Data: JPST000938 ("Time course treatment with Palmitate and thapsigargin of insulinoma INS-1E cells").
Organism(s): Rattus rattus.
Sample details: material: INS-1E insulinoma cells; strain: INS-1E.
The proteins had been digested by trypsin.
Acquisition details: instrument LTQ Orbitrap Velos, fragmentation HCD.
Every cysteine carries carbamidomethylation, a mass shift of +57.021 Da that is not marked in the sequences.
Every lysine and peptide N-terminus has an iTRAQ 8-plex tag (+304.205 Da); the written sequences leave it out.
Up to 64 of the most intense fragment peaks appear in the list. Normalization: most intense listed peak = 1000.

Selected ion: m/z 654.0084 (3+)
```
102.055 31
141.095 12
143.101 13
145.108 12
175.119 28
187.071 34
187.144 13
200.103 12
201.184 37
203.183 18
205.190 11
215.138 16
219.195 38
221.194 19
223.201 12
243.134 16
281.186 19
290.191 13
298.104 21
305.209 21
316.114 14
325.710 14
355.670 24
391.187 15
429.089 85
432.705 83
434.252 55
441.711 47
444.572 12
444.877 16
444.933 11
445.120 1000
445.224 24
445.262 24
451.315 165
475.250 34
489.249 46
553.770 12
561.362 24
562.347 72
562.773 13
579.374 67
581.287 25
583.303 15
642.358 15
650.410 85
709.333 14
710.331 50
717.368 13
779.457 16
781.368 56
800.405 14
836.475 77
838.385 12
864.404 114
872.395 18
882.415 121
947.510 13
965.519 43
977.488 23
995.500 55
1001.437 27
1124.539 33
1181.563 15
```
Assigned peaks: 451.315 [y(1)+], 882.415 [b(5)+], 864.404 [b(5)-H2O+], 650.410 [y(3)+], 836.475 [y(5)+], 562.347 [y(2)-NH3+], 579.374 [y(2)+], 781.368 [b(4)+], 995.500 [b(6)+], 434.252 [b(1)+], 710.331 [b(3)+], 965.519 [y(6)+], 1124.539 [b(7)+], 102.055 [imm. E], 581.287 [b(2)+], 561.362 [y(2)-H2O+], 977.488 [b(6)-H2O+], 298.104 [int(EGE-H2O)], 305.209 [intact tag], 779.457 [y(4)+], 1181.563 [b(8)+], 316.114 [int(EGE)], 325.710 [y(3)++], 290.191 [y(2)++], 717.368 [b(4)-CH4SO+], 947.510 [y(6)-H2O+]
Potential peptides:
* EM(ox)EATIEGEAQK: 0.99
Modified residues: oxidation on M2; Theoretical neutral mass: 1959.0080 Da; Precursor error: -2.4 ppm; Protein: Cordon-bleu WH2 repeat protein-like 1 (Cobll1, A0ABK0LX00); Residues: 611-622; Observed mass: 1959.003 Da